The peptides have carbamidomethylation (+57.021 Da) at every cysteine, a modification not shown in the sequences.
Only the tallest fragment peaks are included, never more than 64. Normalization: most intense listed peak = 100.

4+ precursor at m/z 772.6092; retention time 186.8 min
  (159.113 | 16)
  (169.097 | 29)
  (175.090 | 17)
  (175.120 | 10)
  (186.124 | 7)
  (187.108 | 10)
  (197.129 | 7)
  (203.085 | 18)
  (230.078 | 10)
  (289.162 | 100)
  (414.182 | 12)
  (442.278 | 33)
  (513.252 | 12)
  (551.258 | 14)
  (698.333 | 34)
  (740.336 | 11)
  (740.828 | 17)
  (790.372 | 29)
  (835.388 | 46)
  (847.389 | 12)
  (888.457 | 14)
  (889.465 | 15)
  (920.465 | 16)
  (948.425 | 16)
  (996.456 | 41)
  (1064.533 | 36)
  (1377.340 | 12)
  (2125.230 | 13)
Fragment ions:
175.120	y1
289.162	y2
551.258	y4
698.333	y5
835.388	y6
1064.533	y8
740.336	y12++
996.456	y17++
203.085	b2
175.090	a2
169.097	int(PA)
230.078	int(ND)
414.182	int(PAMN)
513.252	int(PAMNV)
Best hit: AMFNDGVLTFPAMNVNDADTKHFFDNR (strong, 90%)
Modifications: none | Elemental formula: C136H199N37O42S2 | Theoretical neutral mass: 3086.4015 Da | Bond coverage: 9 of 26 | Measured neutral mass: 3086.408 Da

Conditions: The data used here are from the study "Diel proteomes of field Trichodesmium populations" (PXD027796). Recorded for this sample: organism: Trichodesmium; material: colonies of mixed morphology; setting: open ocean surface, subtropical Atlantic; extract: SDS protein extract, tryptic digest. Proteolysis was carried out with trypsin. Measured on Q Exactive HF.